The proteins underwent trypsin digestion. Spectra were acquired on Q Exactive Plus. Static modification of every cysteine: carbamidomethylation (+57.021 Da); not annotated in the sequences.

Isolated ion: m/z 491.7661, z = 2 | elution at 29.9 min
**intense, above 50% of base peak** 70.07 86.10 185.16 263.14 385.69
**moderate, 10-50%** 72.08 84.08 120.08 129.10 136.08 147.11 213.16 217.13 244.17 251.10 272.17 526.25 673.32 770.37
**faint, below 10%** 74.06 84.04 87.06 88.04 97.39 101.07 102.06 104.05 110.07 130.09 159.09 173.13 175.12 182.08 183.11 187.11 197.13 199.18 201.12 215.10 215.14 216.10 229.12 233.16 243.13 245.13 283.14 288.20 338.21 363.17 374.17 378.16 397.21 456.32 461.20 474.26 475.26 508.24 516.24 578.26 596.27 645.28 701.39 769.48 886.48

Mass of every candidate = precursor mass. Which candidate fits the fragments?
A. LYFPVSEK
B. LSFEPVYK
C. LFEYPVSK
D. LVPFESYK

D. The b and y ion matches total 1 for A, 2 for B, 1 for C and 7 for D.

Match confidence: fairly confident, 95%
Explained peaks:
86.10 immonium L/I
70.07 immonium P
385.69 y6²⁺
185.16 a2
72.08 immonium V
770.37 y6
136.08 immonium Y
673.32 y5
120.08 immonium F
251.10 internal-SY
213.16 b2
147.11 y1
129.10 y1-H2O
84.08 immonium K-NH3
526.25 y4
217.13 internal-PF-CO
245.13 internal-PF
374.17 internal-PFE
397.21 y3
130.09 y1-NH3
84.04 immonium E-H2O
102.06 immonium E
461.20 internal-PFES
197.13 internal-VP
508.24 y4-H2O